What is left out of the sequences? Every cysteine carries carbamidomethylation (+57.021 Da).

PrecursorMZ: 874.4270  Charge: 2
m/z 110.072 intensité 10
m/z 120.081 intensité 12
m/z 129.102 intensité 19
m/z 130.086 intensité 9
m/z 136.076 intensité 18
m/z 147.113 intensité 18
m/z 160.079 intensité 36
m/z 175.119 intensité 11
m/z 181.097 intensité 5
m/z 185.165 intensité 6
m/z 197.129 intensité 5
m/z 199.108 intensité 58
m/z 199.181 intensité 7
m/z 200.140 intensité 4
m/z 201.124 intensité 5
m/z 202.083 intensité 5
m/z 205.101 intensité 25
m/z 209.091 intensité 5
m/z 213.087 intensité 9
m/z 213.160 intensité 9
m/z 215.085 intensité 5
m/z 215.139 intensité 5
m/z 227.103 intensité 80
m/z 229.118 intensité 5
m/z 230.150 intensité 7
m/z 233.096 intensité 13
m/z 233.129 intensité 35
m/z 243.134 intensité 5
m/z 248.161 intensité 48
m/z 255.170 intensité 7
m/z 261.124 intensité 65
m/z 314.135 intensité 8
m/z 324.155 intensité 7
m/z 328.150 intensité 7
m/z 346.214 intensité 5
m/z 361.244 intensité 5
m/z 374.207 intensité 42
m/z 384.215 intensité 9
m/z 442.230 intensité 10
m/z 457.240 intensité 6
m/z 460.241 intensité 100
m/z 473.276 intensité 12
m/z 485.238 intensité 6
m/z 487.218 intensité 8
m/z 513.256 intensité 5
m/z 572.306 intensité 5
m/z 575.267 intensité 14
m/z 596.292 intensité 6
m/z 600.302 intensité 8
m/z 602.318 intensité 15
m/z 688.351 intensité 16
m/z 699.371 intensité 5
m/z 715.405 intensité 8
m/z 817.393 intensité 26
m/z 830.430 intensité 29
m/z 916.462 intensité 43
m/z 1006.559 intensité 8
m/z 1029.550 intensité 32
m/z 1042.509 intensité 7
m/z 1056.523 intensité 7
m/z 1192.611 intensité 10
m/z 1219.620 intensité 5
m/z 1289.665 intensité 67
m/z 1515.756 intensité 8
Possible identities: {"MTPEPYIVELDPDTK": "99%"}
Calculated mass: 1746.8386 Da
Precursor error: +0.5 ppm
Explained intensity: 82%
Cleavages seen: 11 of 14
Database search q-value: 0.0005
From protein: EKC/KEOPS complex subunit Tprkb (LOC118264500, A0A9R0EGM5)
Residues: 1-15
Observed mass: 1746.839 Da
Residues whose order the peaks leave open: M1-T2, P3-E4, P12-D13
Peaks accounted for: 129.102 [y1-H2O]; 130.086 [y1-NH3]; 136.076 [imm Y]; 147.113 [y1]; 181.097 [int. TP-H2O]; 185.165 [int. IV-CO]; 199.108 [int. TP]; 201.124 [int. VE-CO]; 205.101 [a2]; 209.091 [int. PE-H2O]; 213.087 [int. DP]; 213.160 [int. IV]; 215.085 [b2-H2O]; 215.139 [int. EL-CO]; 227.103 [int. PE]; 229.118 [int. VE]; 230.150 [y2-H2O]; 233.096 [b2]; 233.129 [int. PY-CO]; 243.134 [int. EL]; 248.161 [y2]; 261.124 [int. PY]; 314.135 [int. PDT]; 324.155 [int. PEP]; 328.150 [int. TPE]; 374.207 [int. PYI]; 442.230 [y4-H2O]; 460.241 [y4]; 473.276 [int. PYIV]; 487.218 [int. PEPY]; 575.267 [y5]; 600.302 [int. PEPYI]; 602.318 [int. PYIVE]; 688.351 [y6]; 699.371 [int. PEPYIV]; 715.405 [int. PYIVEL]; 817.393 [y7]; 916.462 [y8]; 1029.550 [y9]; 1192.611 [y10]; 1289.665 [y11]; 1515.756 [y13]

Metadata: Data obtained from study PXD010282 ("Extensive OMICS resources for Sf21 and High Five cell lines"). The study's record names Spodoptera frugiperda and Trichoplusia ni. The sample: strain: Sf21; material: cells; extract: tryptic peptides, high pH reversed-phase prefractionated; method: MaxQuant Andromeda peak list, HCD FTMS. Cleavage enzyme: trypsin. Fragment m/z values are singly charged equivalents where a charge could be assigned, and as recorded otherwise.